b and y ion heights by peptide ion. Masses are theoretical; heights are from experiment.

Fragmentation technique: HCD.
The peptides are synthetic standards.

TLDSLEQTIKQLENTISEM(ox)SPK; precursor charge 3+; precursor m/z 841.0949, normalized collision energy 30
215.139  74 = b2
244.166  20 = y2
330.166  39 = b3
331.198  16 = y3
478.233  17 = y4
607.276  15 = y5
629.338  7 = b11++
694.308  100 = y6
760.885  21 = y13++
807.392  39 = y7
857.947  6 = b15++
867.951  8 = y15++
908.439  28 = y8
931.980  17 = y16++
996.501  39 = y17++
1022.482  54 = y9
1096.559  25 = y19++
1151.525  35 = y10
1154.073  78 = y20++
1257.668  14 = b11
1392.667  8 = y12
1499.795  7 = b13
1520.762  9 = y13

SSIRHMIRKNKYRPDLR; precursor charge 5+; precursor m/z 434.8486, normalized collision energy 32
175.071  8 = b2
175.119  11 = y1
222.632  2 = b4++
250.645  2 = y4++
288.203  100 = y2
291.161  8 = b5++
327.852  1 = b8+++
356.682  1 = b6++
397.232  2 = y9+++
403.230  2 = y3
410.227  5 = y6++
413.224  1 = b7++
444.257  9 = b4
449.265  4 = y10+++
474.275  4 = y7++
486.960  27 = y11+++
491.274  7 = b8++
530.640  40 = y12+++
555.322  1 = b9++
576.326  17 = y13+++
581.315  8 = b5
595.344  6 = y9++
628.344  2 = b15+++
628.360  2 = y14+++
712.356  1 = b6

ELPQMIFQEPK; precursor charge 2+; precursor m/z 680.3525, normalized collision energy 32
147.113  4 = y1
243.134  7 = b2
244.166  41 = y2
373.208  6 = y3
381.213  1 = y6++
446.733  1 = y7++
468.245  1 = b4
501.267  8 = y4
510.763  2 = y8++
559.289  100 = y9++
599.286  2 = b5
615.831  1 = y10++
648.335  34 = y5
712.370  1 = b6
761.419  26 = y6
859.438  1 = b7
892.460  54 = y7
987.497  1 = b8
1020.518  15 = y8
1117.571  26 = y9